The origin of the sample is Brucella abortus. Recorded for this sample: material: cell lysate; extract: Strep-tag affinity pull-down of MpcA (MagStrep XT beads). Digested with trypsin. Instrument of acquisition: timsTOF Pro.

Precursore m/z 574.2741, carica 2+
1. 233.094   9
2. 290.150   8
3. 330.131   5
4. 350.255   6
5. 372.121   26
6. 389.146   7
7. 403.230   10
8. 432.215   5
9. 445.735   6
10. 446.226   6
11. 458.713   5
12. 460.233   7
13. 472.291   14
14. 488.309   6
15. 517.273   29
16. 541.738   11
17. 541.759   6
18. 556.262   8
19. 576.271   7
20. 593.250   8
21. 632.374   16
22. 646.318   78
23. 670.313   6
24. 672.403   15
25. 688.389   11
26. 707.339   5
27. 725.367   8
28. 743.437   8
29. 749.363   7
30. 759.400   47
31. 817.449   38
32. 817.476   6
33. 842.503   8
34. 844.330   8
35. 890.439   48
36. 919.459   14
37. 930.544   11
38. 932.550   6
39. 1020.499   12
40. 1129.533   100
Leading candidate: QEMLENIDR, confident
Modifications: none
Monoisotopic mass: 1146.5339 Da
Precursor mass error: -0.2 ppm
Backbone bonds with an ion: 6 of 8
Source protein: Transcriptional regulator, MarR family (BruAb2_0752, Q577N0)
Protein positions: 128-136
Interpreted peaks: 290.150 -> y2 | 403.230 -> y3 | 517.273 -> y4 | 646.318 -> y5 | 759.400 -> y6 | 890.439 -> y7 | 389.146 -> b3 | 372.121 -> b3-NH3